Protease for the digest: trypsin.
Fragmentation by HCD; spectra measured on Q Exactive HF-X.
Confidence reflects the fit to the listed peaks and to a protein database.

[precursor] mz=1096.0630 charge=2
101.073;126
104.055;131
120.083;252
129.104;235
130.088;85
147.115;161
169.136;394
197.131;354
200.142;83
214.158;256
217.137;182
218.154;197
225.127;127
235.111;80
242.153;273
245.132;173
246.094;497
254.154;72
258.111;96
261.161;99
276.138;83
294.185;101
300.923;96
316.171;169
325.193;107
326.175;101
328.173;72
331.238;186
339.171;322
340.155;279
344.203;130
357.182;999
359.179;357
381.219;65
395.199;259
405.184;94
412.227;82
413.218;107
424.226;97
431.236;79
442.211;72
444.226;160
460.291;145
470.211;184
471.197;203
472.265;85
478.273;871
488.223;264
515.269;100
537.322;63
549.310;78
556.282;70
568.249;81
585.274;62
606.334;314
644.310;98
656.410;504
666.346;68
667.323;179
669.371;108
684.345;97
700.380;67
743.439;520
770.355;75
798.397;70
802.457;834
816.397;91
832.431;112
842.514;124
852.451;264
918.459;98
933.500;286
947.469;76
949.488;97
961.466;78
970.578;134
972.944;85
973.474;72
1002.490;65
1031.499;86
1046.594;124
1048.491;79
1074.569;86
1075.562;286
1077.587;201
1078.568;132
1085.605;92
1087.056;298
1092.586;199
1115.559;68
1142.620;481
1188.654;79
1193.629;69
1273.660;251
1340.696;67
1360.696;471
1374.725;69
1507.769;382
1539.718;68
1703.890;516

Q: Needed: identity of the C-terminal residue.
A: K, that is, lysine.

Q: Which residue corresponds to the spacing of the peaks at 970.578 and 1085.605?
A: The spacing comes out at 115.027. That corresponds to aspartate (D), residue mass 115.027.

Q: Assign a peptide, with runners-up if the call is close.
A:
1. QLDMPVFSMGDQVSPVEIAK | 0.99

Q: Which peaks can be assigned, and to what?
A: a1 (101.073); Imm-M (104.055); Imm-F (120.083); y1-H2O (129.104); y1-NH3 (130.088); y1 (147.115); PV-CO internal (169.136); PV internal (197.131); y2-H2O (200.142); a2 (214.158); y2 (218.154); b2-NH3 (225.127); FS internal (235.111); b2 (242.153); PVE internal (326.175); MPV internal (328.173); y3 (331.238); b3-H2O (339.171); b3-NH3 (340.155); PVF internal (344.203); b3 (357.182); QVSP internal (412.227); PVFS internal (431.236); b4-H2O (470.211); b4-NH3 (471.197); b4 (488.223); b5-NH3 (568.249); b5 (585.274); y6 (656.410); b6-H2O (666.346); b6-NH3 (667.323); b6 (684.345); y7 (743.439); y8 (842.514); y16^2+ (852.451); b8 (918.459); y9 (970.578); y10 (1085.605); precursor-H2O^2+ (1087.056); y11 (1142.620); y12 (1273.660); y13 (1360.696); y14 (1507.769); y16 (1703.890)

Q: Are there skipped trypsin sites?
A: None were missed.

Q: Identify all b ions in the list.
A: b2, b3, b4, b5, b6 and b8.

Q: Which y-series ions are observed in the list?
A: y1, y2, y3, y6, y7, y8, y9, y10, y11, y12, y13, y14 and y16.

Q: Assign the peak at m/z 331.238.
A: The annotation at m/z 331.238 is y3, which stands for the last 3 residues (IAK), charge 1+.